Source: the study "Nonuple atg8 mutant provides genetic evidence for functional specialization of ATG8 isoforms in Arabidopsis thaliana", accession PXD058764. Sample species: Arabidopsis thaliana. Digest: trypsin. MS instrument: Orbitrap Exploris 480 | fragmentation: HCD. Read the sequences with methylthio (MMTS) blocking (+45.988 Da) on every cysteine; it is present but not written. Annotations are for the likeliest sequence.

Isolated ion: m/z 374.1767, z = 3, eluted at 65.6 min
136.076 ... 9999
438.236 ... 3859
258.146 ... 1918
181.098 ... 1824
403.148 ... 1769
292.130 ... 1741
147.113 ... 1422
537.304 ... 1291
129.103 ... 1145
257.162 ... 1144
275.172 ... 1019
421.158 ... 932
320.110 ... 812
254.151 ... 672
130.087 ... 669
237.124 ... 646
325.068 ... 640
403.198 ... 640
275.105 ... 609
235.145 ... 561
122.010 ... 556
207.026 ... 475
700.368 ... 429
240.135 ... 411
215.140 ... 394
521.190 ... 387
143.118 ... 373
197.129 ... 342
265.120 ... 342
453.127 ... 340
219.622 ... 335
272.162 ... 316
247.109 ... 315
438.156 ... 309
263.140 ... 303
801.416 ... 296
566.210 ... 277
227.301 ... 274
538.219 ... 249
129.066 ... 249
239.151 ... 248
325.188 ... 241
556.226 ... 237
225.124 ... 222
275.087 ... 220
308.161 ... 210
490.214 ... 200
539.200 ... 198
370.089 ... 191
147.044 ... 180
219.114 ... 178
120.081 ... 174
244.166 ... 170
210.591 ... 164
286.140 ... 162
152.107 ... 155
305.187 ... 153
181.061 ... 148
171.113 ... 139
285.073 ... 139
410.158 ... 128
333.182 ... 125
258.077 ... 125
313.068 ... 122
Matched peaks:
  147.113 y1
  275.172 y2
  438.236 y3
  219.622 y3++
  537.304 y4
  700.368 y5
  801.416 y6
  207.026 b2
  320.110 b3
  421.158 b4
  129.103 y1-H2O
  130.087 y1-NH3
  257.162 y2-H2O
  258.146 y2-NH3
  403.148 b4-H2O
  566.210 b5-H2O
  122.010 a1
  143.118 int GL-CO
  171.113 int GL
  197.129 int LT-H2O
  215.140 int LT
  235.145 int YV-CO
  237.124 int TY-CO
  247.109 int TY-H2O
  254.151 int GLT-H2O
  263.140 int YV
  265.120 int TY
  272.162 int GLT
  292.130 int YQ
  136.076 imm Y
Likeliest peptide: CGLTYVYQK (99%)
Precursor error: -0.9 ppm; Matched intensity: 77%; Cleavages seen: 7 of 8; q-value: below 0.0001; Order taken from the database: C1-G2